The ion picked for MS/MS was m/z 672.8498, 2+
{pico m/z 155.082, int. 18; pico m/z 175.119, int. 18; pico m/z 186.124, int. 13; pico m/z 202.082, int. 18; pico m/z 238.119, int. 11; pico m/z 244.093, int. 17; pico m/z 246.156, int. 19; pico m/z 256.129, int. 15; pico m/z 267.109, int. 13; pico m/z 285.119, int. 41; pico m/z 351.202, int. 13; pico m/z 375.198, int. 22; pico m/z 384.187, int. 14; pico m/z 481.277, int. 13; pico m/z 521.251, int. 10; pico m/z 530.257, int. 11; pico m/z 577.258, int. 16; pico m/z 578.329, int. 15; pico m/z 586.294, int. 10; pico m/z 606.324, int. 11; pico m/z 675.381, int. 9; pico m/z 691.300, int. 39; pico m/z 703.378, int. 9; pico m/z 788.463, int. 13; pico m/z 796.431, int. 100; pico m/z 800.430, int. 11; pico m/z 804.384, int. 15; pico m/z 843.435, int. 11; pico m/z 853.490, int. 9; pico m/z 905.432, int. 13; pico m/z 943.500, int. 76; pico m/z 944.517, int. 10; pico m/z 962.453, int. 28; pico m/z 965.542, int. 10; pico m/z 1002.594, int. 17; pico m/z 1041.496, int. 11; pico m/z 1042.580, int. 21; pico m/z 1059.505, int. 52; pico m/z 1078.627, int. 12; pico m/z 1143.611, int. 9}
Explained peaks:
796.431 y7
943.500 y8
285.119 b3-H2O
175.119 y1
202.082 b2
384.187 b4-H2O
586.294 y5
1143.611 y10
Interpretation: NSTVFPLGEQPR
Estimated confidence: firm
Calculated mass: 1343.6834 Da
Mass error: +1.3 ppm
Matched intensity: 36%
Bonds covered: 5 of 11
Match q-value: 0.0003
From protein: Uncharacterized protein (KK1_030119, A0A151S082)
Protein's organism: Cajanus cajan
Measured neutral mass: 1343.685 Da
Stretches of unproven order: N1-S2, T3-V4, P6-L7, G8-P11

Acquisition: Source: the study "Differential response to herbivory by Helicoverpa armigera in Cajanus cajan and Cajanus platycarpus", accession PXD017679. The sample under study is from Cajanus cajan. The digestion used trypsin. Note that the instrument was Q Exactive HF.